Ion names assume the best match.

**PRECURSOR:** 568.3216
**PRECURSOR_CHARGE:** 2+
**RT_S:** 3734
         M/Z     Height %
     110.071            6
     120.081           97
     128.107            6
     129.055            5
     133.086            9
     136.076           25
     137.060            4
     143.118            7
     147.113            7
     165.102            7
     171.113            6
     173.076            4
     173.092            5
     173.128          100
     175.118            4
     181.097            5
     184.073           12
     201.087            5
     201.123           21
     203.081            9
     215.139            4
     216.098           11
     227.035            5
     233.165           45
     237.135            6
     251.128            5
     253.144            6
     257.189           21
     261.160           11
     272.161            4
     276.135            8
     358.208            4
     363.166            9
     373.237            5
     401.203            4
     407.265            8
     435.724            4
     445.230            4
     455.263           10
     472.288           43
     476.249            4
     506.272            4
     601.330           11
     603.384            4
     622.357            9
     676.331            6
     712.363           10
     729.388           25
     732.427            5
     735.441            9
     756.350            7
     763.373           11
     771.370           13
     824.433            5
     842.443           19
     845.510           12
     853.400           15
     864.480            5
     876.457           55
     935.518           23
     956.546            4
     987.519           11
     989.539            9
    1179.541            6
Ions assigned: 173.128 a2 | 120.081 imm F | 876.457 b8 | 233.165 FL-CO internal | 729.388 b7 | 935.518 y8 | 201.123 b2 | 261.160 FL internal | 216.098 SQ internal | 601.330 b6 | 712.363 b7-NH3 | 363.166 SQF internal | 735.441 y6 | 622.357 y5 | 989.539 b9 | 407.265 y3 | 276.135 QF internal | 147.113 y1 | 143.118 VA-CO internal | 171.113 VA internal | 173.092 AE-CO internal | 201.087 AE internal | 864.480 y7 | 476.249 ISQF internal | 401.203 b4 | 272.161 b3
ID: TVAEISQFLK
Match confidence: low, 55%
Other possibilities: VTAEEAKKFL, low, 45%
Neutral mass: 1134.629 Da

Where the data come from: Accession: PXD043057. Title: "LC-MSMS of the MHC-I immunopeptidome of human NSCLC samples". organism=Homo sapiens. Recorded for this sample: material: lung tumor tissue; clinical group: non-small cell lung carcinoma; extract: MHC class I immunoprecipitation (W6/32), eluted peptides. Was there a digestion step? No, the peptides were measured without protease treatment. Measured on orbitrap.